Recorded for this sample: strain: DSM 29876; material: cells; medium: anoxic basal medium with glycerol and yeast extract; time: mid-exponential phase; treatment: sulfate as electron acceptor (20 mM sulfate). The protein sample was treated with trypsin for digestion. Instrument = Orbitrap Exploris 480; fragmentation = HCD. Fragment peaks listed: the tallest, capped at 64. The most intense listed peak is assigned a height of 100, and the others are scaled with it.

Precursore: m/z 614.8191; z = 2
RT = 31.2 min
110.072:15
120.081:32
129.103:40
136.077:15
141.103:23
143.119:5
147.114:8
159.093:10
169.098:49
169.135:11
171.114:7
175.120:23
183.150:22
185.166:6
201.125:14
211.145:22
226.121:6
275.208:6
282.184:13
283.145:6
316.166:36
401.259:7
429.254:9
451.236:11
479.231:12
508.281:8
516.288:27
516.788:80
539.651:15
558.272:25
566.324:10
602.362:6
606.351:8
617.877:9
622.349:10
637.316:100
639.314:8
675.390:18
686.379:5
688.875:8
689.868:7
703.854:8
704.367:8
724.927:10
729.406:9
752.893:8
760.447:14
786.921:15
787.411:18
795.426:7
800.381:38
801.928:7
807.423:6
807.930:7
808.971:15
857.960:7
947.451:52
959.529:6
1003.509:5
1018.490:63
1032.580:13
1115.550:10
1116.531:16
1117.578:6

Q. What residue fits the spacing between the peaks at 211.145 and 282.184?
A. For a gap of 71.039, the match is alanine (A), with residue mass 71.037.

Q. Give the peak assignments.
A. 175.120 (y1 +R) | 637.316 (y5) | 800.381 (y6 +Y) | 947.451 (y7 +F) | 1018.490 (y8 +A) | 1115.550 (y9 +P) | 558.272 (y9²⁺) | 211.145 (b2 +LP) | 282.184 (b3 +A) | 429.254 (b4 +F) | 183.150 (a2) | 401.259 (a4) | 316.166 (PAF internal) | 479.231 (PAFY internal) | 120.081 (immonium F) | 136.077 (immonium Y)

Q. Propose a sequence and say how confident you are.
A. LPAFYPMAYR [firm]

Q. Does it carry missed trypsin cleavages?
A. It has none.

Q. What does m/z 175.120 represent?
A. m/z 175.120, ion y1, the last residue (R), charge 1+.

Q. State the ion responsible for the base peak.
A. m/z 637.316 represents y5, namely the last 5 residues (PMAYR), charge 1+.